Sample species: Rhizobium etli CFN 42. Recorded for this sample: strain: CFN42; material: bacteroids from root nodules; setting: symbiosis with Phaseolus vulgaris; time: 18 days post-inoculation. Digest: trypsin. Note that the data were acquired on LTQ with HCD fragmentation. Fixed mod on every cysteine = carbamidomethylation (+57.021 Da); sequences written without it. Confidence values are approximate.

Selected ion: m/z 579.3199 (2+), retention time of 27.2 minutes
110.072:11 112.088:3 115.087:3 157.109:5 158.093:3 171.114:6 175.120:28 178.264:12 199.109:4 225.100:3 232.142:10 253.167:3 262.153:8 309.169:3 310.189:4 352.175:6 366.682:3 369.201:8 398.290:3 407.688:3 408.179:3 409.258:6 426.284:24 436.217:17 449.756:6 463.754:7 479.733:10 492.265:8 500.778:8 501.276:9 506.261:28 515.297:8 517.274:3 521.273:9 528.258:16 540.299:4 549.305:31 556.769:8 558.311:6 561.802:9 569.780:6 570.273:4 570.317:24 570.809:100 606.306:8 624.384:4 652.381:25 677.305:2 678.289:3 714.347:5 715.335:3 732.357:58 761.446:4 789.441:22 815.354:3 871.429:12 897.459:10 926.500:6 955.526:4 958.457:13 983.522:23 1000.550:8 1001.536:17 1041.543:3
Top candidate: VGLRPEHHGR
Est. probability: 99%
Modifications: none | Molecular formula: C49H80N20O13 | Precursor mass error: +3.3 ppm | Intensity explained: 71% | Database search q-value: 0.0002 | Taxon: Rhizobium etli | Stretches of unproven order: V1-G2, L3-R4, P5-E6
Peak annotations: {"175.12": "y1 +R", "232.14": "y2 +G", "369.20": "y3 +H", "506.26": "y4 +H", "732.36": "y6 +PE", "366.68": "y6 2+", "1001.54": "y8 +LR", "501.28": "y8 2+", "426.28": "b4", "652.38": "b6 +PE", "789.44": "b7 +H", "926.50": "b8 +H", "463.75": "b8 2+", "983.52": "b9 +G", "492.27": "b9 2+", "157.11": "y1-H2O", "158.09": "y1-NH3", "352.18": "y3-NH3", "714.35": "y6-H2O", "715.34": "y6-NH3", "871.43": "y7-NH3", "436.22": "y7-NH3 2+", "1041.54": "y9-NH3", "521.27": "y9-NH3 2+", "409.26": "b4-NH3", "253.17": "b5-H2O 2+", "398.29": "a4", "624.38": "a6", "761.45": "a7", "955.53": "a9", "570.32": "precursor-H2O 2+", "570.81": "precursor-NH3 2+", "171.11": "internal GL", "110.07": "Imm-H", "112.09": "Imm-R-NH3"}